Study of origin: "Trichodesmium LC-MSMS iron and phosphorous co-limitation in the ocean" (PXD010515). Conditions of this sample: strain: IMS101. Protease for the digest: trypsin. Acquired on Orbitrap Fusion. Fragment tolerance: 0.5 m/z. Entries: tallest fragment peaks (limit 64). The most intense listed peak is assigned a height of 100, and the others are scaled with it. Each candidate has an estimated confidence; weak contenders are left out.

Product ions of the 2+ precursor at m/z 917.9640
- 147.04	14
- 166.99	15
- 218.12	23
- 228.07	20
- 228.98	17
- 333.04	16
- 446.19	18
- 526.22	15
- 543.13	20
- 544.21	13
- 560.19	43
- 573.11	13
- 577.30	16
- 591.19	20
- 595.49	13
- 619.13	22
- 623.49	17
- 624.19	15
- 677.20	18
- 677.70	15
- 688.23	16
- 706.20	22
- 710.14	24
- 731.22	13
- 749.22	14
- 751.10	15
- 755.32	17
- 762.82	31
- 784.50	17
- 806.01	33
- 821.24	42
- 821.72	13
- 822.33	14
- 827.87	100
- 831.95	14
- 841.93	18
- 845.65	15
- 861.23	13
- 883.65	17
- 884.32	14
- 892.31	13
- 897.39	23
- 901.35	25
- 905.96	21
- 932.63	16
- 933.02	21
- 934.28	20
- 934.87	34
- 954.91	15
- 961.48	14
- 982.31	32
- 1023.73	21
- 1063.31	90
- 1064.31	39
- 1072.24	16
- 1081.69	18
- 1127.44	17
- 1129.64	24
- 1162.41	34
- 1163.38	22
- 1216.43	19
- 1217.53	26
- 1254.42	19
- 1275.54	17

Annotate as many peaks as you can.
147.04 (y1 +K), 218.12 (y2 +A), 333.04 (y3 +D), 446.19 (y4 +L), 560.19 (y5 +N), 901.35 (y8 +EVI), 1129.64 (y10 +DI), 1216.43 (y11 +S), 762.82 (y14++ +IGH), 619.13 (b6), 706.20 (b7 +S), 821.24 (b8 +D), 934.28 (b9 +I), 1063.31 (b10 +E), 1162.41 (b11 +V), 1275.54 (b12 +I), 543.13 (y5-NH3), 755.32 (y7-NH3), 884.32 (y8-NH3), 688.23 (b7-H2O), 591.19 (a6), 1064.31 (b10 13C), 1163.38 (b11 13C)

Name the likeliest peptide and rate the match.
(pyro)-QAEIGHSDIEVINLDAK 0.99